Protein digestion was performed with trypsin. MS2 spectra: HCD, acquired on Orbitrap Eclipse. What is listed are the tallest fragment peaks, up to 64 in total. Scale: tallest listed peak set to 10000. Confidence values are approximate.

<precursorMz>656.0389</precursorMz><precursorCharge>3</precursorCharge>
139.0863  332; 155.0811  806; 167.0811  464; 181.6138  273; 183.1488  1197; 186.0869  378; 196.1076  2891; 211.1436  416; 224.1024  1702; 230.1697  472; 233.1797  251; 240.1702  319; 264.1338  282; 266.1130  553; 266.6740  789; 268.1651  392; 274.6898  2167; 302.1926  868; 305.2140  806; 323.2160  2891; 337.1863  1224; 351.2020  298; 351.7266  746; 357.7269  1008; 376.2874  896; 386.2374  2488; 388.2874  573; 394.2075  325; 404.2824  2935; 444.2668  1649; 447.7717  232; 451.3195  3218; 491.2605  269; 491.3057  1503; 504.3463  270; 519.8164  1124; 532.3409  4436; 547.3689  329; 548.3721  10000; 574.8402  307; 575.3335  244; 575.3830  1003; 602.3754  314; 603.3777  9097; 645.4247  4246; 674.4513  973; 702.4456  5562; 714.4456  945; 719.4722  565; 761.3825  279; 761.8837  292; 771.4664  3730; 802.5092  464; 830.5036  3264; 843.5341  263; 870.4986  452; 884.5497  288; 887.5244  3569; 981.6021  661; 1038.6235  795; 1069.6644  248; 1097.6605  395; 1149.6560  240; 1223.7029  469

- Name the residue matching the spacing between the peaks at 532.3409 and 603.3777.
  Spacing 71.0368 -> alanine (A), residue mass 71.0371.

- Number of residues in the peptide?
  Number of residues: 13.

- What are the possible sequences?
  [+304.2071]-VQAVQGPLGS[+79.9663]PPK[+304.2071], very strong, 99%

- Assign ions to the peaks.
  155.0811 [int(GP)], 183.1488 [int(PL-CO)], 186.0869 [int(QG)], 211.1436 [int(PL)], 268.1651 [int(GPL)], 274.6898 [y2++], 305.2140 [intact tag], 323.2160 [y3++], 357.7269 [y4-H3PO4++], 376.2874 [a1], 386.2374 [y5-H3PO4++], 404.2824 [b1], 451.3195 [y1], 491.3057 [y7-H3PO4++], 504.3463 [a2], 519.8164 [y8-H3PO4++], 532.3409 [b2], 548.3721 [y2], 575.3830 [a3], 603.3777 [b3], 645.4247 [y3], 674.4513 [a4], 702.4456 [b4], 714.4456 [y4-H3PO4], 771.4664 [y5-H3PO4], 802.5092 [a5], 830.5036 [b5], 870.4986 [b6-NH3], 884.5497 [y6-H3PO4], 887.5244 [b6], 981.6021 [y7-H3PO4], 1038.6235 [y8-H3PO4], 1069.6644 [a8], 1097.6605 [b8], 1223.7029 [b10-H3PO4]

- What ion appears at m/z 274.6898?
  mz=274.6898; ion=y2++; description=the last 2 residues (PK), charge 2+

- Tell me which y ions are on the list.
  y1, y2 and y3.

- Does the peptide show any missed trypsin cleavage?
  Count: 0.

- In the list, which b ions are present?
  b1, b2, b3, b4, b5, b6 and b8.